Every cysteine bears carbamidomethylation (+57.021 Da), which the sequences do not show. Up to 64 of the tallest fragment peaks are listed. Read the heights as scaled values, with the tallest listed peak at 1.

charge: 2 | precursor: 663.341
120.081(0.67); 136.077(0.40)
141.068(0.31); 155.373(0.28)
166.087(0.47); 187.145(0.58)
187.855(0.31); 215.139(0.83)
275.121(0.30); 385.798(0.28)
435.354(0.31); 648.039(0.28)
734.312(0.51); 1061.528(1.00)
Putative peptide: TLLPHDPTADVF
Confidence in the match: 0.80
Observed mass: 1324.667 Da
Annotation:
y1: 166.09
b2: 215.14
b10: 1061.53
a2: 187.15
Imm-F: 120.08

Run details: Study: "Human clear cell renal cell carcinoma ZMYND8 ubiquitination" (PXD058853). Source species: Homo sapiens. The study asks how the ubiquitin ligase adaptor SPOP modifies ZMYND8 in clear cell renal cell carcinoma and drives mTOR inhibitor resistance. For this dataset, tagged ZMYND8 was co-expressed with ubiquitin and SPOP in 293T cells and immunopurified (anti-HA or anti-Flag) to map ubiquitination sites. Conditions of this sample: strain: HEK293T; material: cell lysate immunoprecipitate; genotype: overexpression of tagged ZMYND8, ubiquitin and SPOP. Proteolysis: trypsin. Spectrometer: LTQ Orbitrap Elite. Fragments with a clear isotope pattern were recalculated as singly charged ions.